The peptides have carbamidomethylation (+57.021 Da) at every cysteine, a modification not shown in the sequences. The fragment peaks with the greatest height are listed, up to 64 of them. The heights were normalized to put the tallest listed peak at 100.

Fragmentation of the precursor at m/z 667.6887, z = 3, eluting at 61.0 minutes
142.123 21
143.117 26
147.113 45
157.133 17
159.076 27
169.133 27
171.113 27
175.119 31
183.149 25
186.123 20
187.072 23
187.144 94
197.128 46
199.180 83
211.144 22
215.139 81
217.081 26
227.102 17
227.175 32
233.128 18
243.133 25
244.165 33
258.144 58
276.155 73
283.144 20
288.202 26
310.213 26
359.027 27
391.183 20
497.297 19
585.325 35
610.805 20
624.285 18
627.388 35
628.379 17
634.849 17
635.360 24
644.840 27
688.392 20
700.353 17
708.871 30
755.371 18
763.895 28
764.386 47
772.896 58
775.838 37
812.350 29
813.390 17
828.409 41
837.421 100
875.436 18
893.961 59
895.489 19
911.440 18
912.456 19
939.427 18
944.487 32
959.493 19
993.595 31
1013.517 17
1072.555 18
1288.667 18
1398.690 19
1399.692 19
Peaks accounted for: 147.113 y1 +K | 276.155 y2 +E | 391.183 y3 +D | 1288.667 y11 | 644.840 y11^2+ | 708.871 y12^2+ +Q | 772.896 y13^2+ +Q | 837.421 y14^2+ +E | 893.961 y15^2+ +I | 944.487 y16^2+ +T | 215.139 b2 +LT | 585.325 b5 +IEQ | 258.144 y2-H2O | 700.353 y12-NH3^2+ | 763.895 y13-H2O^2+ | 764.386 y13-NH3^2+ | 828.409 y14-H2O^2+ | 197.128 b2-H2O | 310.213 b3-H2O | 187.144 a2 | 143.117 int(VA-CO) | 171.113 int(VA) | 243.133 int(IE)
Suggested sequence: LTIEQQTEEVRVAIDEK
Assignment confidence: 0.99
Also possible: -
Mods: none
Chemical formula: C85H145N23O32
Monoisotopic mass: 2000.0426 Da
Precursor mass error: +0.8 ppm
Matched intensity: 51%
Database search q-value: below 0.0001
Order taken from the database: T7-I14

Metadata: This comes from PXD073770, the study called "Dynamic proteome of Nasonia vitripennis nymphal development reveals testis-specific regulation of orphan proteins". The sample comes from Nasonia vitripennis. Proteins were subjected to digestion with trypsin. Spectra from Q Exactive HF.